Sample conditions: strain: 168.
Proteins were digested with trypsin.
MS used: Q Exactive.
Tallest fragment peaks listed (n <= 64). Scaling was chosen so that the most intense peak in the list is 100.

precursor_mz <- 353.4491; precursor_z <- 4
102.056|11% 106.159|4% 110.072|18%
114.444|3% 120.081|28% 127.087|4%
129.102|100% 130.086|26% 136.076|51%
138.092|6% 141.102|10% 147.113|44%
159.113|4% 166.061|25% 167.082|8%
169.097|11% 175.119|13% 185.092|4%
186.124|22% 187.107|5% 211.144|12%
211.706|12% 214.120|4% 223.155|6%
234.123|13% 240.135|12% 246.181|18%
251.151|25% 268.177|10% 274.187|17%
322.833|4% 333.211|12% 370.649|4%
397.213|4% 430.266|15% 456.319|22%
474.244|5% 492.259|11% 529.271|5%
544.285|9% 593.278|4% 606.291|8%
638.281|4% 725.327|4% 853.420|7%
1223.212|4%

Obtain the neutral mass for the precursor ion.
(m/z − 1.00728) × 4 = 1409.767 Da.

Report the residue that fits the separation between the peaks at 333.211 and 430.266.
The gap is 97.055, which matches proline (P), residue mass 97.053.

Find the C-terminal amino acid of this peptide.
Lysine (K)

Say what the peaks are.
imm. E (102.056); imm. F (120.081); y_1-H2O+ (129.102); y_1-NH3+ (130.086); imm. Y (136.076); y_1+ (147.113); y_2+ (246.181); b_2-NH3+ (268.177); y_3+ (333.211); y_4+ (430.266); b_4-NH3+ (544.285); b_6+ (853.420)

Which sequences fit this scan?
KREFYEKPSVK, near certain, 99%

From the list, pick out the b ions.
b6.

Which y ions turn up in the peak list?
y1, y2, y3 and y4.

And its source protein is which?
Small ribosomal subunit protein bS21 (rpsU, P21478), residues 34 to 44.